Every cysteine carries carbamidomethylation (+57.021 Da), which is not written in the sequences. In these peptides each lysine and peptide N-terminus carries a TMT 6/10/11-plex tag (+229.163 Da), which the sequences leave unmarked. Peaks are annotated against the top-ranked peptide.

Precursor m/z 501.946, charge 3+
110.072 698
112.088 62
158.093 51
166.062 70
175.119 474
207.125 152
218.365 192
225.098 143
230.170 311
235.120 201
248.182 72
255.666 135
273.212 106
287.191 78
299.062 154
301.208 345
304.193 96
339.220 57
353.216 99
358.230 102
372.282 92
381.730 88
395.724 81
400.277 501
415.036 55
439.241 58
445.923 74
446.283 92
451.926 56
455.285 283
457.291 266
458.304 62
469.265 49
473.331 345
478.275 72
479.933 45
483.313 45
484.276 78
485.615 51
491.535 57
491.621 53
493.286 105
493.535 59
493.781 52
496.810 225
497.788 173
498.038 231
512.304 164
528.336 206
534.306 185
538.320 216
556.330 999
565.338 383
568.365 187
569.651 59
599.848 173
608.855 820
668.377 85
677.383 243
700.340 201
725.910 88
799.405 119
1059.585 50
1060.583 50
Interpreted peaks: imm(H) at 110.072 | imm(R-NH3) at 112.088 | y1-NH3 at 158.093 | y1 at 175.119 | tag ion at 230.170 | b4++ at 353.216 | b1 at 358.230 | b2 at 455.285 | b3 at 568.365 | y6 at 700.340 | y7 at 799.405
Putative peptide: QPLHVSTEAHR (0.99)
Modified residues: only the fixed ones
Elemental formula: C62[13C]4H107N20[15N]O19
Share of listed intensity explained: 23%
Backbone bonds with an ion: 6 of 10
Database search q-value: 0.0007
Observed mass: 1502.816 Da

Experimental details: In terms of species, the sample is from Rattus norvegicus. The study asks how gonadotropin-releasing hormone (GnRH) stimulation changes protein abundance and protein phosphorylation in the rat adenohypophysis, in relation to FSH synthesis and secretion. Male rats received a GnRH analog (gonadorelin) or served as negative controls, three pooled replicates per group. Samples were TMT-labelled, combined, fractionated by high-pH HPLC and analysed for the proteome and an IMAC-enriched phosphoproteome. Sample details: material: adenohypophysis; multiplexed conditions: negative control and GnRH (gonadorelin) treated. Cleaved with trypsin. Instrument: Q Exactive HF (fragmentation by HCD).